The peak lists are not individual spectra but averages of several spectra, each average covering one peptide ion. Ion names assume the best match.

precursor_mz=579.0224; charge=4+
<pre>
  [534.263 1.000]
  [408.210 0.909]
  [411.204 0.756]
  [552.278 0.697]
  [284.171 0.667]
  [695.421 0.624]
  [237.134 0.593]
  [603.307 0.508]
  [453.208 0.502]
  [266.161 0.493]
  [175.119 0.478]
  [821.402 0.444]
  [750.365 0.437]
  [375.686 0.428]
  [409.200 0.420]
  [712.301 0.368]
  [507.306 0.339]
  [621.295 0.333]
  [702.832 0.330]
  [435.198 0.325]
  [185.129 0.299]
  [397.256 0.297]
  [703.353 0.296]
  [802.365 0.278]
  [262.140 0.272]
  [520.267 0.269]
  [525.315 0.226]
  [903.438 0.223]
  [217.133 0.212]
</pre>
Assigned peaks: y2 = 284.171; y3 = 397.256; y4 = 525.315; y6 = 695.421; b3 = 408.210; b7 = 750.365; b7^2 = 375.686; b8 = 821.402; b8^2 = 411.204; y2-H2O = 266.161; y4-H2O = 507.306
Sequences that fit:
1. RNHIGGN(+0.98)AYTEDC(+57.02)EGIQIHK	65%
2. RN(+0.98)HIGGNAYTEDC(+57.02)EGIQIHK	25%
Protein match: UDP-galactopyranose mutase (glf, P37747) | Position in protein: 33-52

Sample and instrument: Sampled organism(s): Escherichia coli. The spectra were recorded with HCD fragmentation.